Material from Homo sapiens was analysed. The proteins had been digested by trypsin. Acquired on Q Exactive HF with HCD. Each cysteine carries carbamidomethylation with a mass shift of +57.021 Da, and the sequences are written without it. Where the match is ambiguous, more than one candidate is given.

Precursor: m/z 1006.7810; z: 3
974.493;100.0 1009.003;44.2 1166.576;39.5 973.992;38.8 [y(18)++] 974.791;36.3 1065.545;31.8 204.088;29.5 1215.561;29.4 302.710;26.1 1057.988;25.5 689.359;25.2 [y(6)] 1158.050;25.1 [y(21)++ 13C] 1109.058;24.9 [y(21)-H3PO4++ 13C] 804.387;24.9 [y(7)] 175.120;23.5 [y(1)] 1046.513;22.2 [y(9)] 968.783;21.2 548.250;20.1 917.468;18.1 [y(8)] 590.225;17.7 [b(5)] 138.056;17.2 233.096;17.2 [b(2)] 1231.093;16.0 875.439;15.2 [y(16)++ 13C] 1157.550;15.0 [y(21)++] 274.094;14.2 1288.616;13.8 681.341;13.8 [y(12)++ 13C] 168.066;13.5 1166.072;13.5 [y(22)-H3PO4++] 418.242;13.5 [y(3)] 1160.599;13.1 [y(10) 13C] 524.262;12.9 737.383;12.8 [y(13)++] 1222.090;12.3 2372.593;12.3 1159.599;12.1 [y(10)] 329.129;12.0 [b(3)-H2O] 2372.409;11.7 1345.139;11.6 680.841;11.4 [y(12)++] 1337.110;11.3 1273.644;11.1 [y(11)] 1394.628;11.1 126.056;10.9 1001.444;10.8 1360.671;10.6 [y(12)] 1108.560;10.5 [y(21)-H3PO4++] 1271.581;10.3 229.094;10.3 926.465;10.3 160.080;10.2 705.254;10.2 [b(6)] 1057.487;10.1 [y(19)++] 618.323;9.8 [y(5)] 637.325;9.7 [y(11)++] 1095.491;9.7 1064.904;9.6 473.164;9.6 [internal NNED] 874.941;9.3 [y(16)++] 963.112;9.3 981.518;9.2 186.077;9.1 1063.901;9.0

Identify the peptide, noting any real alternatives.
- MTNNEDSLS[+79.9663]PTSSTLSNLELDAAEKDR 0.98